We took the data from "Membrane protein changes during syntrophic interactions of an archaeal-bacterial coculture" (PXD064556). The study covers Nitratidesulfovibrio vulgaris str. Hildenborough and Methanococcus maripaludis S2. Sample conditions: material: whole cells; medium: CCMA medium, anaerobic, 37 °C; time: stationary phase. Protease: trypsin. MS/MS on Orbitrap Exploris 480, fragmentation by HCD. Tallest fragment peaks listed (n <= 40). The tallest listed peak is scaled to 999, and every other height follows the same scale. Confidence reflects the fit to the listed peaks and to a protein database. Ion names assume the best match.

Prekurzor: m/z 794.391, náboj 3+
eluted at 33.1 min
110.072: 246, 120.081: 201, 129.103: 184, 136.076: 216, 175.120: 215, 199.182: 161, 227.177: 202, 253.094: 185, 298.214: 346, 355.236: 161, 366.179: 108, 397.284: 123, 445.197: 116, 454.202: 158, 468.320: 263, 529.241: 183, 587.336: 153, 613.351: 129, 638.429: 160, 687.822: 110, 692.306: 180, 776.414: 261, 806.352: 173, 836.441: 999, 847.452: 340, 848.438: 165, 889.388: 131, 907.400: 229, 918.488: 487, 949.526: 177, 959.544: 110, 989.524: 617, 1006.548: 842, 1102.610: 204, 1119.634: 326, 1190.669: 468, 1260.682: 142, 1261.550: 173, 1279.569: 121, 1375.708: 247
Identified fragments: no ion series assigned
Rank 1: no confident match
Neutral mass: 2380.151 Da
Seems to contain ions of: LLAVALGLPDQIAHR, 2+, precursor 793.98. Ions: y1+ 175.120, b2+ 227.177, b3+ 298.214, b4+ 397.284, b5+ 468.320, y7+ 836.441, y8+ 949.526, y9+ 1006.548, y10+ 1119.634, y11+ 1190.669